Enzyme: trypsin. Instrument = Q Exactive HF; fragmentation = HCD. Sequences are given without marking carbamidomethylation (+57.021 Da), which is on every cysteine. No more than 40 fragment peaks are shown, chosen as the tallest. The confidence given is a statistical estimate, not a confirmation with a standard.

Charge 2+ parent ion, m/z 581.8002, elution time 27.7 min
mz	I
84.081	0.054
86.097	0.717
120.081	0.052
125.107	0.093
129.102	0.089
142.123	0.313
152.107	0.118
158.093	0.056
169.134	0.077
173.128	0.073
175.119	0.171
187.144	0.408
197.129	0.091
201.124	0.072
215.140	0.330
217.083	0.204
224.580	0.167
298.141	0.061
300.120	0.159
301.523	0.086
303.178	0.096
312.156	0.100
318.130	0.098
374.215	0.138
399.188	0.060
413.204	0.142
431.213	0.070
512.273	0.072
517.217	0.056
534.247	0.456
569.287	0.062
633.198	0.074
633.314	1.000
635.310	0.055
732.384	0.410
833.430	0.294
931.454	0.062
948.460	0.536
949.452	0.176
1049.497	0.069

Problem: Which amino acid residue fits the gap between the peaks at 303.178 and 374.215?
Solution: Observed difference: 71.037. Matching residue: alanine (A). Residue mass: 71.037.

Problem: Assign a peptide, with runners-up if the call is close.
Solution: LTDTVVCAGAR [very strong]

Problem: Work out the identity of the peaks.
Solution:
| m/z | ion |
|---|---|
| 175.119 | y1 |
| 303.178 | y3 |
| 374.215 | y4 |
| 534.247 | y5 |
| 633.314 | y6 |
| 732.384 | y7 |
| 833.430 | y8 |
| 948.460 | y9 |
| 1049.497 | y10 |
| 215.140 | b2 |
| 431.213 | b4 |
| 158.093 | y1-17 |
| 517.217 | y5-17 |
| 197.129 | b2-18 |
| 312.156 | b3-18 |
| 413.204 | b4-18 |
| 512.273 | b5-18 |
| 187.144 | a2 |
| 173.128 | TV-28 internal |
| 201.124 | TV internal |
| 217.083 | TD internal |
| 300.120 | TDT-18 internal |
| 318.130 | TDT internal |
| 86.097 | Imm-L/I |

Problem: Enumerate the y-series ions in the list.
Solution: y1, y3, y4, y5, y6, y7, y8, y9 and y10.

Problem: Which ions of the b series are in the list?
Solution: b2 and b4.

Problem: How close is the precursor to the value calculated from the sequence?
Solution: The m/z should be 581.7979 in theory, so the error is +4.0 ppm.

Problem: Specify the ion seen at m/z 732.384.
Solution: m/z: 732.384 | Ion: y7 | Description: the last 7 residues (VVCAGAR), charge 1+